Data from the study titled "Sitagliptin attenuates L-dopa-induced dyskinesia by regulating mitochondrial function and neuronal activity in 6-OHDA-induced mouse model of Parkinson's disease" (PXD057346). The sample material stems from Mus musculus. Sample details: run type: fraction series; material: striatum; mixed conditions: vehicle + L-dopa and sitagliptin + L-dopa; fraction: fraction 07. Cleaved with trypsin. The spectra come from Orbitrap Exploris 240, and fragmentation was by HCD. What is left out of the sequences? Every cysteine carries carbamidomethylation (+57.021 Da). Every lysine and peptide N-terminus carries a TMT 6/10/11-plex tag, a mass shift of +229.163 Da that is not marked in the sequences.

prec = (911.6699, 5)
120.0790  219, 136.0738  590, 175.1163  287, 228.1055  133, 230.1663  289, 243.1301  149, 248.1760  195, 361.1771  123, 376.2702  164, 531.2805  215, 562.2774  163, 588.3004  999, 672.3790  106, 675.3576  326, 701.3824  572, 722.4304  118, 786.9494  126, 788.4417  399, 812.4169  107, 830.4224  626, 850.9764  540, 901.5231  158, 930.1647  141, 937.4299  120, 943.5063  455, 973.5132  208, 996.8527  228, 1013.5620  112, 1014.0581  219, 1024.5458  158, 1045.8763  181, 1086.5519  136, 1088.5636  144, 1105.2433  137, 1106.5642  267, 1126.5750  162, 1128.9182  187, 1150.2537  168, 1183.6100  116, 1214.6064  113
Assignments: 175.1163 -> y1; 361.1771 -> y3; 531.2805 -> y5; 588.3004 -> y6; 701.3824 -> y7; 830.4224 -> y8; 943.5063 -> y9; 1106.5642 -> y10; 562.2774 -> b3; 675.3576 -> b4; 788.4417 -> b5; 901.5231 -> b6; 722.4304 -> b9^2+; 786.9494 -> b10^2+; 850.9764 -> b11^2+; 1013.5620 -> b14^2+; 930.1647 -> b18^3+; 996.8527 -> b20^3+; 1045.8763 -> b21^3+; 1088.5636 -> b22^3+; 1126.5750 -> b23^3+; 1150.2537 -> b24^3+; 812.4169 -> y8-H2O; 243.1301 -> int. LE; 672.3790 -> int. QGKE; 120.0790 -> imm. F; 136.0738 -> imm. Y; 230.1663 -> whole tag; 1014.0581 -> b14^2+ isotope
Suggested sequence: CATILLQGKEQPLDEEM[+15.9949]KEAFQNAYLELGGLGER (secure)
Intensity explained: 83%; Bonds covered: 21 of 33; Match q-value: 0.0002; Protein: Sodium/potassium-transporting ATPase subunit alpha-3 (Atp1a3, Q6PIC6); Protein positions: 508-541; Species: Mus musculus